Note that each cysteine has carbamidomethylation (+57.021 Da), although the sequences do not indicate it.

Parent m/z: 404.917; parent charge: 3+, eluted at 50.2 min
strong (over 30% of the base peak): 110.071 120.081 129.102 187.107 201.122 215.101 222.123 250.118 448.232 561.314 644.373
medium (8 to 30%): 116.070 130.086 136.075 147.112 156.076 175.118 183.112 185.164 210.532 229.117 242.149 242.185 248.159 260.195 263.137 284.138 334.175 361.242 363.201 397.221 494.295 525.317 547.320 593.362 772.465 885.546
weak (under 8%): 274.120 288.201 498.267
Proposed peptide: LDVLKPWITK
Estimated confidence: near certain
Modifications: none | Molecular formula: C59H97N13O14 | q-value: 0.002 | Measured neutral mass: 1211.729 Da | Peptide ends: one end was not made by the enzyme | Order not shown by the fragments: L1-D2
Annotation: y1 147.112 | y2 248.159 | y3 361.242 | y4 547.320 | y5 644.373 | y6 772.465 | y7 885.546 | b2 229.117 | y1-H2O 129.102 | y1-NH3 130.086 | y2-NH3^2 116.070 | a2 201.122 | int PWI 397.221 | int PWIT 498.267 | int LKPW 525.317

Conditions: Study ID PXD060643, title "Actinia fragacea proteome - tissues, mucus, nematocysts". In terms of species, the sample is from Actinia fragacea. Sample details: extract: SDT buffer protein extract, trypsin digest. Cleavage enzyme: trypsin. Measured on Q Exactive HF.